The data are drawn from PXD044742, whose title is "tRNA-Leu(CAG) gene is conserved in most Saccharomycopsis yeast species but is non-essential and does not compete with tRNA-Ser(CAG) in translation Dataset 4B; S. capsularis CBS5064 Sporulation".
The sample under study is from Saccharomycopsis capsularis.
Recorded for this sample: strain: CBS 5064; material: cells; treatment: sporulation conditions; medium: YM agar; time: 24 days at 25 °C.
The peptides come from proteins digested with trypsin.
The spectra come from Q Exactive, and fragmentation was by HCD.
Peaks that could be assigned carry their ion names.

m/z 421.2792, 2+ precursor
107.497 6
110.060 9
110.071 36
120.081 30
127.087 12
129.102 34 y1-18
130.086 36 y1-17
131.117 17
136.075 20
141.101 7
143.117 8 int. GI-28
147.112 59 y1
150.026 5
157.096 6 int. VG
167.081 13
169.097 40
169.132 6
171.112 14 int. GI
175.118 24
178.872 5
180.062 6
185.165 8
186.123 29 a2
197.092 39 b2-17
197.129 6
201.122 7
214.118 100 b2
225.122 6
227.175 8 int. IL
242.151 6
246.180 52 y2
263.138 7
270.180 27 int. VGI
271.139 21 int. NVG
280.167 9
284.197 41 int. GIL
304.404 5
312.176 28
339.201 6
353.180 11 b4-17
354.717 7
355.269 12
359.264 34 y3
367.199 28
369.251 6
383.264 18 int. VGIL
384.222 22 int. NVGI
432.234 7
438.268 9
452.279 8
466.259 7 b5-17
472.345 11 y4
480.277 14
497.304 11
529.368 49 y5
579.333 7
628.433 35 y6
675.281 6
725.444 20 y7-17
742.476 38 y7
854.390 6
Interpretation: VNVGILVK
Probability: 0.99
PTMs: none; Mass error: +0.7 ppm; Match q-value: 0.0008; Source protein: Svf1 protein (DASC09_008670, A0AAV5QG00); Observed mass: 840.544 Da; Stretches of unproven order: none